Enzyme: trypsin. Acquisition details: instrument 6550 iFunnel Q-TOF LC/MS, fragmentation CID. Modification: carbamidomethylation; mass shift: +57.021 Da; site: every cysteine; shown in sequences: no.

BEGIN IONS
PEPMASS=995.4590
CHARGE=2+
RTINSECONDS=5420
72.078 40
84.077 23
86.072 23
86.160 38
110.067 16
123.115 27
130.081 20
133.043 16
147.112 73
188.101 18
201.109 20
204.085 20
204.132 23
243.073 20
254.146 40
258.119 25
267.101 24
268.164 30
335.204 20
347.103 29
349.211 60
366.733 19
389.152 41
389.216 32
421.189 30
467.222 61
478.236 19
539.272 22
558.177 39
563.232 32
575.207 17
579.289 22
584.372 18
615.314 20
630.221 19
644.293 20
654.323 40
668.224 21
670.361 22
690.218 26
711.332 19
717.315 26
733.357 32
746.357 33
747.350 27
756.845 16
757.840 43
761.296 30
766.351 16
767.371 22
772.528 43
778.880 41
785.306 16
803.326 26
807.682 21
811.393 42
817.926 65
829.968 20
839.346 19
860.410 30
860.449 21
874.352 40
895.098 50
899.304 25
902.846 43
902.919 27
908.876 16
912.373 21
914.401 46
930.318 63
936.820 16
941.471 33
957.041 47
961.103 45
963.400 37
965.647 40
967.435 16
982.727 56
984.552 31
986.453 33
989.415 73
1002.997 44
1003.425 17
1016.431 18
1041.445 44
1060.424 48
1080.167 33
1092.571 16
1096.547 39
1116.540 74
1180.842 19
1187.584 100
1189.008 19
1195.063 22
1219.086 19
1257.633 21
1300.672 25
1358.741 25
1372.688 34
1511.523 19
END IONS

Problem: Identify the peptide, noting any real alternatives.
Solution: ADCLDDLAWAIMHETTK
ID confidence: almost certain, 99%

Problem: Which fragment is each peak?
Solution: {"immonium C(cam)": 133.04, "y1": 147.11, "b3": 347.10, "y3": 349.21, "b5": 575.21, "y5": 615.31, "y6": 746.36, "b13++": 756.85, "b7-H2O": 785.31, "b7": 803.33, "b8": 874.35, "prec-H2O++": 986.45, "b9": 1060.42, "y9": 1116.54, "y10": 1187.58, "y11": 1300.67}

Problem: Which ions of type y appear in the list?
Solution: y1, y3, y5, y6, y9, y10 and y11.

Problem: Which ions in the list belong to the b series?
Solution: b3, b5, b7, b8, b9 and b13.